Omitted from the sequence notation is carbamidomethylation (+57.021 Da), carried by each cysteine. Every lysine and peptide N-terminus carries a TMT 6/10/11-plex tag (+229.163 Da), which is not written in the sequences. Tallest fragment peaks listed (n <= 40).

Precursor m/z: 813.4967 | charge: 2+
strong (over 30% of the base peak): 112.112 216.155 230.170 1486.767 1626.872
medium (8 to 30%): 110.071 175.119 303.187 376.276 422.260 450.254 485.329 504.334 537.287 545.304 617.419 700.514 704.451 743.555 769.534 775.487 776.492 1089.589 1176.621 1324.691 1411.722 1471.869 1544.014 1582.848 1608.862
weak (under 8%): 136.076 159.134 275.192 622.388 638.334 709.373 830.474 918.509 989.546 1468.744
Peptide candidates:
#1 M[+15.9949]TKSSLQK: probable
Theoretical neutral mass: 1624.9791 Da
Precursor mass error: -0.1 ppm
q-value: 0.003
Protein match: Dynein axonemal assembly factor 1 (DNAAF1, Q8NEP3)
Protein's organism: Homo sapiens
Peak assignments: {"230.170": "cleaved tag", "376.276": "y1", "450.254": "a2", "504.334": "y2", "617.419": "y3", "704.451": "y4"}

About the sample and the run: The sample under study is from Homo sapiens. Conditions of this sample: material: esophageal biopsy; multiplexed: Barrett's esophagus, paired adjacent normal and non-Barrett's control biopsies. Digested with trypsin. What were the spectra measured on? Q Exactive HF-X. Fragment m/z values are singly charged equivalents where a charge could be assigned, and as recorded otherwise.